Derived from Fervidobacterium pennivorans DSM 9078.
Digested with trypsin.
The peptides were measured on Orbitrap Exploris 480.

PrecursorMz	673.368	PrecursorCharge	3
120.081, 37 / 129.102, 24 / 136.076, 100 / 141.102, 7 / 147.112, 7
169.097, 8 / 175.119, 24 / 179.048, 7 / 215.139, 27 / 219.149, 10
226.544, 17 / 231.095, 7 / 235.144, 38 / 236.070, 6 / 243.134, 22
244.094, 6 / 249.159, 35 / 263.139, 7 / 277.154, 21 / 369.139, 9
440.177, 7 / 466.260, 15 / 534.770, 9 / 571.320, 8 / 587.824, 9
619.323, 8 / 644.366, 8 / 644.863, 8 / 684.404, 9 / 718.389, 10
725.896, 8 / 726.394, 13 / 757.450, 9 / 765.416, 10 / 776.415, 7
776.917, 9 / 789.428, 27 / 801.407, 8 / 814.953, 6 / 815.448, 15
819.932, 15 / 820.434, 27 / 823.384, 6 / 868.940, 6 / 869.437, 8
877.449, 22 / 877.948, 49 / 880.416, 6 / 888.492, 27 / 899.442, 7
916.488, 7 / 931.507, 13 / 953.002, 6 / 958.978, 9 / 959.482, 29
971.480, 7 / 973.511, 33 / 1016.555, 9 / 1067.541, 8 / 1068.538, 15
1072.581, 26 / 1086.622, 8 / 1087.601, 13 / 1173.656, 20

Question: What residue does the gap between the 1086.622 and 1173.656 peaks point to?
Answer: gap=87.034; residue=serine (S); residue mass=87.032

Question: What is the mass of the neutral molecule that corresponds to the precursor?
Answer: 2017.082 Da, i.e. (m/z − 1.00728) × 3.

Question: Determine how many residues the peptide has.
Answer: Its length is 17 residues.

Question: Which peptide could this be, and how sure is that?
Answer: IEFVDQLSSNKDIQIIR (0.99)

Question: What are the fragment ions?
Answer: {"immonium F": 120.081, "y1": 175.119, "a2": 215.139, "b2": 243.134, "y6": 757.450, "y13(2+)": 765.416, "y14(2+)": 814.953, "y15(2+)": 888.492, "y16(2+)": 953.002, "y9": 1086.622, "y10": 1173.656}

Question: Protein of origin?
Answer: ABC-type dipeptide transport system, periplasmic component (Ferpe_0304, H9UAA2), residues 315 to 331.

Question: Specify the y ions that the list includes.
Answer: y1, y6, y9, y10, y13, y14, y15 and y16.

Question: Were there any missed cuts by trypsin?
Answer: The sequence shows 1: after K11.